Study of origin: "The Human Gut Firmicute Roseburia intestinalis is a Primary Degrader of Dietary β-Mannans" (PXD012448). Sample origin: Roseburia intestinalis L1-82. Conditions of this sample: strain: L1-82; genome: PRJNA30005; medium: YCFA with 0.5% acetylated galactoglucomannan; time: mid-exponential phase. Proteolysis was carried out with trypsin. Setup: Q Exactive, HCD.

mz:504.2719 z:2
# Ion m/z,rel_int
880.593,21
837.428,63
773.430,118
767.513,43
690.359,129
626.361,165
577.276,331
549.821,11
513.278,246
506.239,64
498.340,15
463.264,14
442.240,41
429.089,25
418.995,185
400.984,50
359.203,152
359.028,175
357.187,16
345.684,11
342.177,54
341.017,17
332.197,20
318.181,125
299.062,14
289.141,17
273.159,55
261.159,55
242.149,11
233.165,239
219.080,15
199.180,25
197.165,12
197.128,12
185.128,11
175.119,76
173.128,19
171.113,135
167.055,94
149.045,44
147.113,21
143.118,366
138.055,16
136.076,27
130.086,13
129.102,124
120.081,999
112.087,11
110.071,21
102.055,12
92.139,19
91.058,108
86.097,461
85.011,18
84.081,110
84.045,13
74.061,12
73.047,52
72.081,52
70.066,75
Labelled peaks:
y1 +R: 175.12
y3 +PS: 359.20
y4 +M(ox): 506.24
y5 +A: 577.28
y5 2+: 289.14
y6 +I: 690.36
y6 2+: 345.68
y7 +F: 837.43
b2 +GL: 171.11
b3 +F: 318.18
y3-NH3: 342.18
y4-CH4SO: 442.24
y5-CH4SO: 513.28
y6-CH4SO: 626.36
y7-CH4SO: 773.43
a2: 143.12
int. IA: 185.13
int. AM(ox): 219.08
int. LF-CO: 233.17
int. LF: 261.16
int. FIA: 332.20
immonium P: 70.07
immonium L/I: 86.10
immonium R-NH3: 112.09
immonium F: 120.08
Shortlist: {"GLFIAM(ox)PSR": "99%"}
Modified residues: oxidation on M6
Calculated monoisotopic mass: 1006.5270 Da
Precursor error: +2.2 ppm
Bond coverage: 6 of 8
Source protein: Putative septation protein SpoVG (spoVG_5, C7G8C5)
Residues: 42-50
Taxon: Roseburia intestinalis
Precursor neutral mass: 1006.529 Da
Order not shown by the fragments: G1-L2, P7-S8